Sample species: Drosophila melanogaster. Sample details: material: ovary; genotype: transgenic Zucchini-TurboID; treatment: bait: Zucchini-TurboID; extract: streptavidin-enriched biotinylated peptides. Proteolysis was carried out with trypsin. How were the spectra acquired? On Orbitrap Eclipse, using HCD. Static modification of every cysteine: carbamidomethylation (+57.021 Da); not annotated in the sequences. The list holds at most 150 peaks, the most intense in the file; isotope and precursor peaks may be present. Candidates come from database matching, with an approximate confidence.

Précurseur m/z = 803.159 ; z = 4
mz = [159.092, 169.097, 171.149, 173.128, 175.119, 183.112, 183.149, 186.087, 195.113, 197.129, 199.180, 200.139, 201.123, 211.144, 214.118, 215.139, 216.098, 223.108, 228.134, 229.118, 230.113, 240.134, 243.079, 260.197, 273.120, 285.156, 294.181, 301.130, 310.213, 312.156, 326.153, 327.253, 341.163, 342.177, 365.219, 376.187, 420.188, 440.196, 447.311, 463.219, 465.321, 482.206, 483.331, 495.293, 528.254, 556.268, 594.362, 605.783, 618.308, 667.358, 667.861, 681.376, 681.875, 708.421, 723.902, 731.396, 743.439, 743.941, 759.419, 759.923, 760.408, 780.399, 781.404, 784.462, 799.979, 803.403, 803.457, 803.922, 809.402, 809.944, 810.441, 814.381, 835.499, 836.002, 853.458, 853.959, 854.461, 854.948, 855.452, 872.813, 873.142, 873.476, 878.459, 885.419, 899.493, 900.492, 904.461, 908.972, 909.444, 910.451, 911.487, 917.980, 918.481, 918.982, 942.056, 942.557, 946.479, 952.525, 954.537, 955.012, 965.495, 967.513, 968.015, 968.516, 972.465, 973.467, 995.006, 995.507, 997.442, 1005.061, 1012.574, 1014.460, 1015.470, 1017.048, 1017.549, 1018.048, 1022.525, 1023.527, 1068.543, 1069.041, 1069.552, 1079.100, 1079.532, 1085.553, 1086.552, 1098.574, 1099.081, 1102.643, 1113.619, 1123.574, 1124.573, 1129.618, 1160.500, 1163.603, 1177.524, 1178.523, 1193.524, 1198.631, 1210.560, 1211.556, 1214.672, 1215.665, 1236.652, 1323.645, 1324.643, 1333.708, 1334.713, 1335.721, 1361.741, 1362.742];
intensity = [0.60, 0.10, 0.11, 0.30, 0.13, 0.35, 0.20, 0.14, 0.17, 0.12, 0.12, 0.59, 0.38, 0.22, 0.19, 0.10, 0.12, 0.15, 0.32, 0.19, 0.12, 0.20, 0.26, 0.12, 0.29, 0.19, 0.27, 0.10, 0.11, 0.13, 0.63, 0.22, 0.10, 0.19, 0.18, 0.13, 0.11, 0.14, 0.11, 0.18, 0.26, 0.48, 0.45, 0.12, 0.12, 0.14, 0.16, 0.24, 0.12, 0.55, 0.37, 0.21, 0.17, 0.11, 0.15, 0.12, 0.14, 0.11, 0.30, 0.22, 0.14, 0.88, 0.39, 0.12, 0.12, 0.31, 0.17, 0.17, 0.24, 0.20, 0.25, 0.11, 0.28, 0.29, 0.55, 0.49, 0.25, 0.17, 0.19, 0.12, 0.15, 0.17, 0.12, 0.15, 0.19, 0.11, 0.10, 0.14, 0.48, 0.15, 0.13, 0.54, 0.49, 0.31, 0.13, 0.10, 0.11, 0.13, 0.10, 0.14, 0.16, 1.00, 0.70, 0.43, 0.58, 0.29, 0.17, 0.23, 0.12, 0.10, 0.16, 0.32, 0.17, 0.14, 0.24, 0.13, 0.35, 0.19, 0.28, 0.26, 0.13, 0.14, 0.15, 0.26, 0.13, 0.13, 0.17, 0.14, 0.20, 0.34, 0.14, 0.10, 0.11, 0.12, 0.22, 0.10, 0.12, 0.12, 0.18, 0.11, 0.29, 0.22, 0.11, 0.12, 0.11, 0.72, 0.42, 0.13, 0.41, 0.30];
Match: NINWASAGAEYVVESTGVFTTIDKASTHLK
Estimated confidence: 99%
Alternatives: nothing close
Calculated mass: 3208.6041 Da
Intensity explained: 37%
Protein: Glyceraldehyde-3-phosphate dehydrogenase 1 (Gapdh1, P07486)
Species: Drosophila melanogaster
Order not shown by the fragments: N1-I2, A5-G8, G17-V18, K24-H28, L29-K30
Assigned peaks: W immonium (159.09), a2 (200.14), int. SAG (216.10), b2 (228.13), int. ASA (230.11), y2 (260.20), b3 (342.18), int. AEYV (463.22), b4 (528.25), y12++ (681.38), y12++ isotope (681.88), y14++ (759.42), y14++ isotope (759.92), y7 (784.46), y15++ (809.94), y15++ isotope (810.44), b8 (814.38), y16++ (853.46), y16++ isotope (853.96), y16++ 2nd isotope (854.46), b9 (885.42), y8 (899.49), y8 isotope (900.49), y17-H2O++ (908.97), y17++ (917.98), y17++ isotope (918.48), y17++ 2nd isotope (918.98), y18++ (967.51), y18++ isotope (968.02), y18++ 2nd isotope (968.52), b10-NH3 (997.44), y9 (1012.57), b10 (1014.46), b10 isotope (1015.47), y19++ (1017.05), y19++ isotope (1017.55), y19++ 2nd isotope (1018.05), y20++ (1098.57), y20++ isotope (1099.08), y10 (1113.62), b11-NH3 (1160.50), b11 (1177.52), b11 isotope (1178.52), y11 (1214.67), y11 isotope (1215.67), y12 (1361.74), y12 isotope (1362.74)